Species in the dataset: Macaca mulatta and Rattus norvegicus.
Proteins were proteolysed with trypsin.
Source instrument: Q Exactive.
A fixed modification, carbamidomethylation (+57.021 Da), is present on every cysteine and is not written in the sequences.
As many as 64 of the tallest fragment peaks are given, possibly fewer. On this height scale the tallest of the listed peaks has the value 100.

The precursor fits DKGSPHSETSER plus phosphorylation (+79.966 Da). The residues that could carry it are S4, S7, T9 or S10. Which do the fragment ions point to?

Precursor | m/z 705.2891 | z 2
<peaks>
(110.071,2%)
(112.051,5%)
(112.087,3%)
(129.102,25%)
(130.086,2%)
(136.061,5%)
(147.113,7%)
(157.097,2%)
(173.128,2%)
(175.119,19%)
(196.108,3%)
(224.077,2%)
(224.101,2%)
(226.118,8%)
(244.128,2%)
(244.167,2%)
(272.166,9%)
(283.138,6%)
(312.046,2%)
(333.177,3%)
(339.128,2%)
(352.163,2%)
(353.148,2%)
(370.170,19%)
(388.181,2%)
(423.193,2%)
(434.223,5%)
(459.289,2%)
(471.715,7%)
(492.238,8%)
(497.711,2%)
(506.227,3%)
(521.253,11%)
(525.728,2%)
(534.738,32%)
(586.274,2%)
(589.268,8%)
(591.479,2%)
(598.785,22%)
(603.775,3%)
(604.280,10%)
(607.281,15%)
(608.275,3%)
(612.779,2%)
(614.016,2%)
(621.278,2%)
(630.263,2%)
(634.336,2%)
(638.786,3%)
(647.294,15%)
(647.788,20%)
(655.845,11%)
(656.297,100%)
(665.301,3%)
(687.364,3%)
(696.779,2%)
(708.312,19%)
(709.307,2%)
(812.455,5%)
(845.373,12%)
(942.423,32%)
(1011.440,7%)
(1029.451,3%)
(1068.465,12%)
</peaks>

What is seen for y(6) at 708.312, y(7) at 845.373 and y(8) at 942.423 fits S4 and does not fit S7. With the modification on S4 there is a fit to y(6) at 708.312, y(7) at 845.373 and y(8) at 942.423; with it on T9 there is not. y(6) at 708.312, y(7) at 845.373 and y(8) at 942.423 will fit S4 but will not fit S10. Answer: S4 (DKGS(+79.97)PHSETSER).

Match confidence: confident
What each peak is:
* 175.12 = y(1)
* 492.24 = y(4)
* 621.28 = y(5)
* 708.31 = y(6)
* 845.37 = y(7)
* 423.19 = y(7)^2
* 942.42 = y(8)
* 471.72 = y(8)^2
* 244.13 = b(2)
* 1011.44 = y(9)-98
* 506.23 = y(9)-98^2
* 1068.47 = y(10)-98
* 534.74 = y(10)-98^2
* 598.79 = y(11)-98^2
* 226.12 = b(2)-18
* 283.14 = b(3)-18
* 370.17 = b(4)-98
* 604.28 = b(6)-98
* 656.30 = precursor-98^2
* 696.78 = precursor-17^2
* 110.07 = imm H
* 112.09 = imm R-17